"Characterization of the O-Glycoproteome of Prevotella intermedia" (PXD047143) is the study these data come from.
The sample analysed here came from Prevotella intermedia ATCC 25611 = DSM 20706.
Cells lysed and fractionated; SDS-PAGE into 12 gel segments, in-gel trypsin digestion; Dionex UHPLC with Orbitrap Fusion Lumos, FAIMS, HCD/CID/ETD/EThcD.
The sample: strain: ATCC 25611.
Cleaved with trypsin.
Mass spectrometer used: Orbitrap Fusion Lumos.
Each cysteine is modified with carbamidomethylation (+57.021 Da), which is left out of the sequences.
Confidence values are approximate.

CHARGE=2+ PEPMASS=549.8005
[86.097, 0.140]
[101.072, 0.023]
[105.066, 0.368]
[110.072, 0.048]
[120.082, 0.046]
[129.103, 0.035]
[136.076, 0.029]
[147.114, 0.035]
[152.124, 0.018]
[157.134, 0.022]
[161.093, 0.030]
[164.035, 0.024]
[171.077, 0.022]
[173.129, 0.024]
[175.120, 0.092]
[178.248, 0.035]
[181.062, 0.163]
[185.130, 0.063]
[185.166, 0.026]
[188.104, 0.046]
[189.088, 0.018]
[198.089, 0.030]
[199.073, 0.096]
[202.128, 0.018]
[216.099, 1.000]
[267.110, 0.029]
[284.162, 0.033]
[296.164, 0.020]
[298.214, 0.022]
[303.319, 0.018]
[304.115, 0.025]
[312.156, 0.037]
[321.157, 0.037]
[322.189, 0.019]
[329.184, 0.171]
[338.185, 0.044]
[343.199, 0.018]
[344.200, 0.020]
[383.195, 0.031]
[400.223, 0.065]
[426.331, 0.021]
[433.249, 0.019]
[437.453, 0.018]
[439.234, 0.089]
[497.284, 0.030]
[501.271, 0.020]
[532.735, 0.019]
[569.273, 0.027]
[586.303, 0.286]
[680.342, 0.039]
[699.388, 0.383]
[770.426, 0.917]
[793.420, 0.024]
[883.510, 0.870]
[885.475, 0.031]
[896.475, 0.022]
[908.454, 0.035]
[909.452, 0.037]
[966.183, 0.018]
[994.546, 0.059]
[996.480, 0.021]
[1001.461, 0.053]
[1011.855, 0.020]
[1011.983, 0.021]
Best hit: SQIALFTYR 99%
Modifications: none
Monoisotopic mass: 1097.5869 Da
Error: -0.5 ppm
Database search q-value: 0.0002
Neutral mass: 1097.586 Da
Order not fixed by the main ion series: S1-Q2
Peak identities: 175.120 -> y1 +R, 338.185 -> y2 +Y, 439.234 -> y3 +T, 586.303 -> y4 +F, 699.388 -> y5 +L, 770.426 -> y6 +A, 883.510 -> y7 +I, 216.099 -> b2 +SQ, 329.184 -> b3 +I, 400.223 -> b4 +A, 321.157 -> y2-NH3, 569.273 -> y4-NH3, 433.249 -> y7-H2O²⁺, 994.546 -> y8-NH3, 497.284 -> y8-H2O²⁺, 198.089 -> b2-H2O, 199.073 -> b2-NH3, 312.156 -> b3-NH3, 383.195 -> b4-NH3, 188.104 -> a2, 157.134 -> int. IA-CO, 185.130 -> int. IA, 298.214 -> int. IAL, 86.097 -> imm(L/I), 101.072 -> imm(Q), 120.082 -> imm(F), 136.076 -> imm(Y)